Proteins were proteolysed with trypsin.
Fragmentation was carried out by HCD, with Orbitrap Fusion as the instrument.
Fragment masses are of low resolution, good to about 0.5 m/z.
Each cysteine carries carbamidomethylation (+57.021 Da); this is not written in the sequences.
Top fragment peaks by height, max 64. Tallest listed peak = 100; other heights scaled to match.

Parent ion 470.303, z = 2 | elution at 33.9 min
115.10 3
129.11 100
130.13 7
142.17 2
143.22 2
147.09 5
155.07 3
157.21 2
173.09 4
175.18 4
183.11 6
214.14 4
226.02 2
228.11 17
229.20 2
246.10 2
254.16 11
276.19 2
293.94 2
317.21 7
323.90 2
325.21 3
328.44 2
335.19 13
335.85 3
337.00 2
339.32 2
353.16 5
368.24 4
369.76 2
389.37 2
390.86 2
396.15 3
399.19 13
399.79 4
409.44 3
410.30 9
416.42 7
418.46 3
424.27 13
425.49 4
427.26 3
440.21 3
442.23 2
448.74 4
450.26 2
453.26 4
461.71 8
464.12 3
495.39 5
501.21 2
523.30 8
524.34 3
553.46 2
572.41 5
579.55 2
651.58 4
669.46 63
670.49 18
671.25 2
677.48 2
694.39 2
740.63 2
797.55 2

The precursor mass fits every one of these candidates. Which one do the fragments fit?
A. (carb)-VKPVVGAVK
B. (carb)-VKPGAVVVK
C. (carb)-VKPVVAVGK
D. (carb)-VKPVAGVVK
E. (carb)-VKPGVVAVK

Answer: E
Matched b and y ions stand at 11 for A, 11 for B, 8 for C, 10 for D and 14 for E.

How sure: fairly confident, 90%
Peak annotations:
| m/z | ion |
|---|---|
| 147.09 | y1 |
| 317.21 | y3 |
| 416.42 | y4 |
| 572.41 | y6 |
| 669.46 | y7 |
| 335.19 | y7(2+) |
| 143.22 | b1 |
| 368.24 | b3 |
| 524.34 | b5 |
| 129.11 | y1-H2O |
| 228.11 | y2-H2O |
| 254.16 | b2-NH3 |
| 115.10 | a1 |
| 399.19 | y8(2+) or y4-NH3 |
| 670.49 | y7 13C |